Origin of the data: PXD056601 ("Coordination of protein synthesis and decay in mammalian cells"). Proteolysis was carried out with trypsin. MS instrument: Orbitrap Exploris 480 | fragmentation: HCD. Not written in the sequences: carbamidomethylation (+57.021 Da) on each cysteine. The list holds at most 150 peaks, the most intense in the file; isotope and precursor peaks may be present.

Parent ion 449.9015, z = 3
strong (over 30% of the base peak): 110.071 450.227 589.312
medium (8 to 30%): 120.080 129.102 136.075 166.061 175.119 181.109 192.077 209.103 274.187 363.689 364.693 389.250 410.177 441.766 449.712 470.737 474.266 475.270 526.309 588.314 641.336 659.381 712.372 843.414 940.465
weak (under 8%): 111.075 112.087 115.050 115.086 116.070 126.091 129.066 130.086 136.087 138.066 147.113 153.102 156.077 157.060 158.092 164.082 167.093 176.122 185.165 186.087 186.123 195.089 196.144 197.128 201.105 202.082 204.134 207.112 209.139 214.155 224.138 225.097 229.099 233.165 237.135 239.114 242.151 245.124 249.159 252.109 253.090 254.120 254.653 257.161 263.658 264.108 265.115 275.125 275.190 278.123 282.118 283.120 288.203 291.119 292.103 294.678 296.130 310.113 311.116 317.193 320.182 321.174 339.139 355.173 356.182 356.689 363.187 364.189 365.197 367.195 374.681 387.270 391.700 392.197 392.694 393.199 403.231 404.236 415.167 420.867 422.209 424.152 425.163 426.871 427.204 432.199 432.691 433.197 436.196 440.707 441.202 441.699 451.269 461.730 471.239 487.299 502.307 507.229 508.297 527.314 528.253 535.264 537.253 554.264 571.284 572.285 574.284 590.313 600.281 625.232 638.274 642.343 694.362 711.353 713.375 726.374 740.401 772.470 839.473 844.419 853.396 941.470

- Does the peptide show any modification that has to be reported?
  No, nothing to report.

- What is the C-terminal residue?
  Arginine, symbol R.

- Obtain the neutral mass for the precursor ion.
  The calculation (m/z − 1.00728) × 3 returns 1346.683 Da.

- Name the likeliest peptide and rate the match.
  SFHHVTHDLVR (99%)

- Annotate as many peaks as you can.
  imm H (110.071), imm H 13C (111.075), imm R-NH3 (112.087), imm F (120.080), y1-NH3 (158.092), y1 (175.119), y1 13C (176.122), a2 (207.112), y2-NH3 (257.161), y2 (274.187), y2 13C (275.190), y5++ (320.182), b6++ (355.173), y3 (387.270), y6 (740.401), y7 (839.473)
Probably mixed in: AHSNPMADHTLR, charge 3, m/z 450.55; its peaks: b2 (209.103), y2 (288.203), y3 (389.250), b4 (410.177), b5 (507.229), y4 (526.309), b6 (638.274), y5 (641.336), y6 (712.372), y7 (843.414), y8 (940.465)